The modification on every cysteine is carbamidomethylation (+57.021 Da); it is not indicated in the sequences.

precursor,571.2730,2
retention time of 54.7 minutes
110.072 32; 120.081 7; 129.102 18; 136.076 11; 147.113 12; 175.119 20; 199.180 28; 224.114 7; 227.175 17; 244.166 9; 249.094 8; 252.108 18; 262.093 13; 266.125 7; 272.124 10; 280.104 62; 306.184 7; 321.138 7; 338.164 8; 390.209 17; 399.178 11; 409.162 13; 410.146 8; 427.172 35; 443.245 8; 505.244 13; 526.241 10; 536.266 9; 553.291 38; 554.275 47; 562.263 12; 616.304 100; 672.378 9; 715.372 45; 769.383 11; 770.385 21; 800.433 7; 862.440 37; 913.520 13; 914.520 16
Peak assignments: immonium H (110.072), immonium F (120.081), y1 (175.119), a2 (252.108), b2-H2O (262.093), b2 (280.104), y4 (390.209), a3 (399.178), b3-H2O (409.162), b3-NH3 (410.146), b3 (427.172), b4 (526.241), precursor-H2O^2 (562.263), y6 (616.304), y7 (715.372), y8 (862.440)
Proposed peptides:
- (fo)-NHFVPEAGSR (confidence 0.80)

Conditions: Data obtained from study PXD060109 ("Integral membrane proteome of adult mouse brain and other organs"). This one is from Mus musculus. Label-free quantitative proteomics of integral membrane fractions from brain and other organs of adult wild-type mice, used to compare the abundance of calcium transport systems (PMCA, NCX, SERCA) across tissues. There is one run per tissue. Sample details: genotype: wild type; material: spleen; extract: integral membrane fraction (carbonate-extracted); time: adult. Proteolysis: trypsin.